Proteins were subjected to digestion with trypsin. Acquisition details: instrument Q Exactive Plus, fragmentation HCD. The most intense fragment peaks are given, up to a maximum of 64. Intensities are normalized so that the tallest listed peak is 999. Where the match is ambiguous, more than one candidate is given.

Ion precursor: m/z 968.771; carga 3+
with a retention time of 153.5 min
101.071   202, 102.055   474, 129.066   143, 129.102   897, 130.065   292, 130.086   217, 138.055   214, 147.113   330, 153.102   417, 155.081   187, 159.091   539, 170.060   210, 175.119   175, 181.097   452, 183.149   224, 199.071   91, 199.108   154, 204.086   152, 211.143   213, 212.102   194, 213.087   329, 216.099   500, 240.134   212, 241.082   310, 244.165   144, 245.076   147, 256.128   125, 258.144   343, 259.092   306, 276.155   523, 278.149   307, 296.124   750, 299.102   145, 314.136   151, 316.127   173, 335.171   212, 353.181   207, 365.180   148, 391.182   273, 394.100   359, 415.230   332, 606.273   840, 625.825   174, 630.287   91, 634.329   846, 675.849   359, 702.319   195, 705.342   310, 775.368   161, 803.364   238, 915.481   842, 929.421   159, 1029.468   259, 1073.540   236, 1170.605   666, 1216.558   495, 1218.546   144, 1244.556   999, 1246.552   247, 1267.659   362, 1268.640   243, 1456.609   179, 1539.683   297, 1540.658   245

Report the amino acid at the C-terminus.
K, that is, lysine.

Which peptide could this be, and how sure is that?
WEETRTPESQPDT(+79.97)PPGTPLVSQDEK
Match probability: 0.95
Not ruled out: none in contention

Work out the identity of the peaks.
147.113: y1 +K
276.155: y2 +E
391.182: y3 +D
606.273: y5 +SQ
705.342: y6 +V
353.181: y6^2+
915.481: y8 +PL
1073.540: y10 +GT
1170.605: y11 +P
1267.659: y12 +P
634.329: y12^2+
316.127: b2 +WE
702.319: b5 +ETR
803.364: b6 +T
1029.468: b8 +PE
1244.556: b10 +SQ
1456.609: b12 +PD
129.102: y1-H2O
130.086: y1-NH3
258.144: y2-H2O
625.825: y12-NH3^2+
675.849: y13-H3PO4^2+
929.421: y17-H2O^2+
1539.683: b13-H3PO4
775.368: a6
1216.558: a10
155.081: internal-PG
181.097: internal-TP-H2O
183.149: internal-PL-CO
199.108: internal-TP
211.143: internal-PL
213.087: internal-PD
216.099: internal-SQ
241.082: internal-EE-H2O
245.076: internal-DE
256.128: internal-PGT
259.092: internal-EE
296.124: internal-PES-H2O
314.136: internal-PES
394.100: internal-PDT(+79.97)
101.071: imm. Q
102.055: imm. E
159.091: imm. W

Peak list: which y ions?
y1, y2, y3, y5, y6, y8, y10, y11 and y12.

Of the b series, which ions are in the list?
b2, b5, b6, b8, b10 and b12.

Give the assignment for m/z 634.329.
m/z 634.329 is y12^2+: the last 12 residues (PPGTPLVSQDEK), charge 2+.

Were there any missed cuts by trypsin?
The peptide has 1, after R5.